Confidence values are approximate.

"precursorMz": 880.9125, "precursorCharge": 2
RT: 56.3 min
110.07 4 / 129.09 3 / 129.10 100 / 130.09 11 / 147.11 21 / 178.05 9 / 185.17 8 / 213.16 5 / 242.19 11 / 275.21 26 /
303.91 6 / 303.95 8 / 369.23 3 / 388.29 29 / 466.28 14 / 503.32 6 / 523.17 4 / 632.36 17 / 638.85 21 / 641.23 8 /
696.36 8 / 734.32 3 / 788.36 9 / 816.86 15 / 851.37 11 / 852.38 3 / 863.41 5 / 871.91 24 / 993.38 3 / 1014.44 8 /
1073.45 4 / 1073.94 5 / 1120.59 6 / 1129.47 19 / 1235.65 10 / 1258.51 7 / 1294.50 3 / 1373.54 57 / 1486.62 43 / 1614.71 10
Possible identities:
  C[Pyro-carbamidomethyl]PEDRPIYDEDLKK, 0.70
Neutral mass: 1759.810 Da
Fragment annotation: 147.11 -> y_1, 275.21 -> y_2, 388.29 -> y_3, 503.32 -> y_4, 632.36 -> y_5, 1120.59 -> y_9, 638.85 -> y_10^2, 696.36 -> y_11^2, 641.23 -> b_5, 851.37 -> b_7, 1014.44 -> b_8, 1129.47 -> b_9, 1258.51 -> b_10, 1373.54 -> b_11, 1486.62 -> b_12, 1614.71 -> b_13, 129.10 -> y_1-H2O, 130.09 -> y_1-NH3, 871.91 -> p-H2O^2, 242.19 -> internal LK, 523.17 -> internal YDED

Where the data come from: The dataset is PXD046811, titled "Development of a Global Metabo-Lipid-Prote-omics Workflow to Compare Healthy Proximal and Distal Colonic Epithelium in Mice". Origin (species): Mus musculus. Experimental condition: genotype: wild type; health: healthy. Protease used: trypsin. Instrument: Q Exactive HF-X; fragmentation: HCD.